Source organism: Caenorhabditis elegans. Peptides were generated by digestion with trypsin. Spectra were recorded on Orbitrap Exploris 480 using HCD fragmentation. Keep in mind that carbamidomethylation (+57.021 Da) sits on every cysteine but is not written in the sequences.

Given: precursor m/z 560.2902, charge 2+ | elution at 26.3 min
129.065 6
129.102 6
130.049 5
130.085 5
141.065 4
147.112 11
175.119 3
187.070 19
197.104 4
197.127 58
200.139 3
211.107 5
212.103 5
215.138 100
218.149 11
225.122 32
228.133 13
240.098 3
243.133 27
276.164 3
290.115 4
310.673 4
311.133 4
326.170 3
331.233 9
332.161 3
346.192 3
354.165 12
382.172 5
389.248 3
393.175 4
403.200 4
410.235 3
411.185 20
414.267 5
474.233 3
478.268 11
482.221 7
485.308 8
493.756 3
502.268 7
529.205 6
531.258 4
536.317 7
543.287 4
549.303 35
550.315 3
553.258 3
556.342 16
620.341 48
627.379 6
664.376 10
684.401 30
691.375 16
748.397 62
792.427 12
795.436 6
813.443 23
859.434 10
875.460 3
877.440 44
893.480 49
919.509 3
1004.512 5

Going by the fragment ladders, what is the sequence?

Precursor (2+) at m/z 560.2902: neutral mass 1118.566 Da.

y series | from C-terminus | start H2O + H+ (19.018):
y1 147.112: +128.094 = K
y2 218.149: +71.037 = A
y3 331.233: +113.084 = L/I
y4 478.268: +147.035 = M(+15.99)
y5 549.303: +71.035 = A
y6 620.341: +71.038 = A
y7 691.375: +71.034 = A
y8 748.397: +57.022 = G
y9 877.440: +129.043 = E
End of the y ladder to MH+: 242.13 = a gap that fits E + L/I, or K + N (order open)

Partial sequence: <gap 242.13>EGAAAM(ox)LAK. I and L are not distinguished.

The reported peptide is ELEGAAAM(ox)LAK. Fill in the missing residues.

242.13: EL, 242.127 by calculation
The peptide's calculated mass is 1118.564 Da.

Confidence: high
Marked peaks: 129.07 [int. GA], 129.10 [y1-18], 130.09 [y1-17], 147.11 [y1], 187.07 [int. EG], 200.14 [y2-18], 215.14 [a2], 218.15 [y2], 225.12 [b2-18], 243.13 [b2], 290.12 [int. AAM(ox)], 310.67 [y6^2], 331.23 [y3], 332.16 [int. AM(ox)L], 346.19 [y7^2], 354.17 [b3-18], 403.20 [int. AAM(ox)L], 411.19 [b4-18], 414.27 [y4-64], 478.27 [y4], 482.22 [b5-18], 485.31 [y5-64], 549.30 [y5], 553.26 [b6-18], 556.34 [y6-64], 620.34 [y6], 627.38 [y7-64], 684.40 [y8-64], 691.38 [y7], 748.40 [y8], 813.44 [y9-64], 859.43 [y9-18], 877.44 [y9]